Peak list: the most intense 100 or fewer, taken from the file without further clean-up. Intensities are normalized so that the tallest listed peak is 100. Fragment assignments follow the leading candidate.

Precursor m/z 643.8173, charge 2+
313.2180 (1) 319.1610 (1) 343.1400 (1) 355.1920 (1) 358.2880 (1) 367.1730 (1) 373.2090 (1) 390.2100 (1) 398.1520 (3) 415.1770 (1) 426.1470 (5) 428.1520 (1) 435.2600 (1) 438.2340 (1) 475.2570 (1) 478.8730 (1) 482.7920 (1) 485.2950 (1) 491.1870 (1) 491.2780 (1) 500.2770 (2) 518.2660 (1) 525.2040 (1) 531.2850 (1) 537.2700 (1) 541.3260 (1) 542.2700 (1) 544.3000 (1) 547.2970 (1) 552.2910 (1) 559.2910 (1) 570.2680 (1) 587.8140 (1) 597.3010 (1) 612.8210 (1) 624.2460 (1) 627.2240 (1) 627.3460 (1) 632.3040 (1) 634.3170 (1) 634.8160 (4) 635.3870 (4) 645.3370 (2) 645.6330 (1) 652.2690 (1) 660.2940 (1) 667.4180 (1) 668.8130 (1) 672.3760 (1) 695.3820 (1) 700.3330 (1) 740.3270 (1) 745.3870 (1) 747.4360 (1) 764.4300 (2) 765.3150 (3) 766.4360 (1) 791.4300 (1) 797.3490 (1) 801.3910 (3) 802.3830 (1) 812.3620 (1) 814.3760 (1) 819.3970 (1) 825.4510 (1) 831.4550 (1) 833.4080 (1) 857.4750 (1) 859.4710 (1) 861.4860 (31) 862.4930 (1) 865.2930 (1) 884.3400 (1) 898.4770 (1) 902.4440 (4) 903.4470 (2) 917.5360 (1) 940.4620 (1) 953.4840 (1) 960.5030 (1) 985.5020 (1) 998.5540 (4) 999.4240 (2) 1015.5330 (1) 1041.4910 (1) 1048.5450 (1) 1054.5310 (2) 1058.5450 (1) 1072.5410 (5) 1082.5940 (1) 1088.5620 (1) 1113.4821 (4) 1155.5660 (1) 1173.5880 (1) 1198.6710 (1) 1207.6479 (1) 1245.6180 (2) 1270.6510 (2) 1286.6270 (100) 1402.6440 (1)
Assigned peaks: 635.3870 y5, 764.4300 y6 +E, 861.4860 y7 +P, 998.5540 y8 +H, 426.1470 b3 +[+42.0106]-MDH, 765.3150 b6 +PEL, 999.4240 b8 +YA, 398.1520 a3, 634.8160 prec-18^2, 1286.6270 prec, 862.4930 y7 M+1
Proposed peptide: [+42.0106]-MDHPELYAIR
Posterior probability: 0.99
Precursor error: +5.9 ppm
Share of listed intensity explained: 70%
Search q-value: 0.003
Measured neutral mass: 1285.620 Da
Order not shown by the fragments: M1-D2, Y7-A8, I9-R10

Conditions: Sample organism: Phytophthora nicotianae. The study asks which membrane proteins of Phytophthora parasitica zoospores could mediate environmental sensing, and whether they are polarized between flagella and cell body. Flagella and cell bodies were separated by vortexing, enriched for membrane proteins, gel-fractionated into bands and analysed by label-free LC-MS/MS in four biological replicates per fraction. The sample: material: zoospore flagella membrane fraction; time: zoospore stage; medium: V8 liquid medium, then 2% water agar for 7 days, zoospores released in water; extract: membrane-enriched (Mem-PER), SDS-PAGE gel band in-gel tryptic digest. Digestion enzyme: trypsin. What were the spectra measured on? timsTOF Pro.